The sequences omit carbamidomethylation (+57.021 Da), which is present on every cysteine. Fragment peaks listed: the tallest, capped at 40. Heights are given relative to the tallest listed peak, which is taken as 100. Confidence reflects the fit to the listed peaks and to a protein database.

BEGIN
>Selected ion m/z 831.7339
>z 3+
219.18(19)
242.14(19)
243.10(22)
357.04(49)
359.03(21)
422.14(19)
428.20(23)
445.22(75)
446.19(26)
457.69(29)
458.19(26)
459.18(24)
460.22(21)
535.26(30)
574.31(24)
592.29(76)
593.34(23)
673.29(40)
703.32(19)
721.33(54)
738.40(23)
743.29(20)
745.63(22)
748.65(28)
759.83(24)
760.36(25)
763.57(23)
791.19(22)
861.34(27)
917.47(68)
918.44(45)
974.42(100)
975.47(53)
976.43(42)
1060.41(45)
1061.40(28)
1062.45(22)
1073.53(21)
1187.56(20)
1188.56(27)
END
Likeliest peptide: CPVCGVSTAQFVNVGPVEGPSGFK
Probability: 99%
Modifications: only the fixed ones; Formula: C109H169N29O34S2; Calculated mass: 2492.1828 Da; Precursor error: -1.2 ppm; Backbone bonds with an ion: 11 of 23; Protein: Rubredoxin (Tery_3502, Q10YT2); Location: 51-74; Precursor neutral mass: 2492.180 Da
Labelled peaks:
b3 357.04
y5 535.26
y6-18 or b5 574.31
y6 592.29
y6 M+1 593.34
b6 673.29
y7-18 703.32
y7 721.33
b7 or b14^2+ 760.36
b8 861.34
y9 917.47
y9 M+1 918.44
y10 974.42
y10 M+1 975.47
b10 1060.41
b10 M+1 1061.40
y11 1073.53
y12 1187.56

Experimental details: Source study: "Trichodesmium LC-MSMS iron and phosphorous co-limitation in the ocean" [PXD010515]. Origin (species): Trichodesmium erythraeum IMS101. Sample conditions: strain: IMS101. The protease here was trypsin. Acquisition instrument: Orbitrap Fusion. Low-resolution MS/MS; allow 0.5 m/z on fragment masses.